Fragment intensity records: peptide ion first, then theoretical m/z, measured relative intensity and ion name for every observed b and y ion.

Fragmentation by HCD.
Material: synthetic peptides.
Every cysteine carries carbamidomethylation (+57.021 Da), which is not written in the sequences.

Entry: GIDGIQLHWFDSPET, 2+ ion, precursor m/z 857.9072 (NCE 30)
120.066=60 [y(1)] / 171.113=150 [b(2)] / 249.108=50 [y(2)] / 286.140=140 [b(3)] /
343.161=200 [b(4)] / 346.161=999 [y(3)] / 433.193=130 [y(4)] / 456.245=70 [b(5)] /
584.304=60 [b(6)] / 685.330=30 [b(12) 2+] / 695.288=20 [y(6)] / 697.388=50 [b(7)] /
834.447=230 [b(8)] / 881.368=40 [y(7)] / 1018.427=80 [y(8)] / 1020.526=180 [b(9)] /
1131.510=50 [y(9)] / 1167.595=120 [b(10)] / 1259.569=60 [y(10)] / 1282.621=210 [b(11)] /
1369.654=390 [b(12)] / 1372.653=30 [y(11)] / 1544.702=40 [y(13)]

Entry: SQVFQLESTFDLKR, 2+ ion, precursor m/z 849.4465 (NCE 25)
175.119=272 [y(1)] / 216.098=999 [b(2)] / 315.166=818 [b(3)] / 416.298=182 [y(3)] /
462.235=272 [b(4)] / 590.293=182 [b(5)] / 692.367=545 [y(11) 2+] / 703.377=182 [b(6)] /
741.901=454 [y(12) 2+] / 779.441=182 [y(6)] / 832.420=182 [b(7)] / 866.473=545 [y(7)] /
995.516=726 [y(8)] / 1108.600=636 [y(9)] / 1236.658=454 [y(10)] / 1383.727=545 [y(11)] /
1482.795=182 [y(12)]

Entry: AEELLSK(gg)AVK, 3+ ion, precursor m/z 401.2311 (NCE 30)
147.113=480 [y(1)] / 201.087=639 [b(2)] / 246.181=180 [y(2)] / 317.218=310 [y(3)] /
323.698=40 [y(5) 2+] / 330.130=400 [b(3)] / 380.240=70 [y(6) 2+] / 436.782=40 [y(7) 2+] /
443.214=140 [b(4)] / 559.356=230 [y(4)] / 646.388=999 [y(5)] / 759.472=599 [y(6)] /
872.556=100 [y(7)]

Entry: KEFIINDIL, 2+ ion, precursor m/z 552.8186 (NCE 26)
132.102=210 [y(1)] / 245.186=50 [y(2)] / 258.145=20 [b(2)] / 316.194=10 [b(5) 2+] /
373.216=20 [b(6) 2+] / 405.213=30 [b(3)] / 430.729=140 [b(7) 2+] / 518.297=150 [b(4)] /
587.340=10 [y(5)] / 631.381=190 [b(5)] / 745.424=50 [b(6)] / 860.451=999 [b(7)] /
973.535=320 [b(8)]

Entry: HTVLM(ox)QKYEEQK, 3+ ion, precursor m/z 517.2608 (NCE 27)
147.113=320 [y(1)] / 239.114=410 [b(2)] / 275.171=390 [y(2)] / 299.655=120 [b(5) 2+] /
338.182=110 [b(3)] / 348.664=50 [y(5) 2+] / 404.214=130 [y(3)] / 412.711=100 [y(6) 2+] /
427.731=30 [b(7) 2+] / 451.266=360 [b(4)] / 476.740=20 [y(7) 2+] / 509.263=110 [b(8) 2+] /
533.257=190 [y(4)] / 550.258=150 [y(8) 2+] / 573.784=220 [b(9) 2+] / 598.302=260 [b(5)] /
606.800=210 [y(9) 2+] / 638.306=549 [b(10) 2+] / 656.334=619 [y(10) 2+] / 696.320=739 [y(5)] /
702.335=200 [b(11) 2+] / 706.858=999 [y(11) 2+] / 726.360=230 [b(6)] / 824.415=170 [y(6)] /
854.455=30 [b(7)] / 952.473=80 [y(7)] / 1099.509=20 [y(8)]

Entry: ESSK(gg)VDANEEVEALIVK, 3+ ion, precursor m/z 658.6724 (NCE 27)
147.113=150 [y(1)] / 217.082=70 [b(2)] / 246.181=220 [y(2)] / 336.718=20 [y(6) 2+] /
359.265=190 [y(3)] / 386.252=90 [y(7) 2+] / 472.349=110 [y(4)] / 473.217=20 [b(8) 2+] /
537.739=40 [b(9) 2+] / 543.386=360 [y(5)] / 546.252=20 [b(4)] / 572.316=20 [y(10) 2+] /
607.835=50 [y(11) 2+] / 672.429=999 [y(6)] / 716.315=20 [b(12) 2+] / 751.834=20 [b(13) 2+] /
760.347=40 [b(6)] / 771.497=909 [y(7)] / 808.376=20 [b(14) 2+] / 831.384=70 [b(7)] /
835.952=30 [y(14) 2+] / 879.468=100 [y(15) 2+] / 900.540=569 [y(8)] / 922.984=20 [y(16) 2+] /
945.427=70 [b(8)] / 1029.583=190 [y(9)] / 1074.470=50 [b(9)] / 1143.626=50 [y(10)] /
1203.512=60 [b(10)] / 1329.690=40 [y(12)] / 1428.758=20 [y(13)]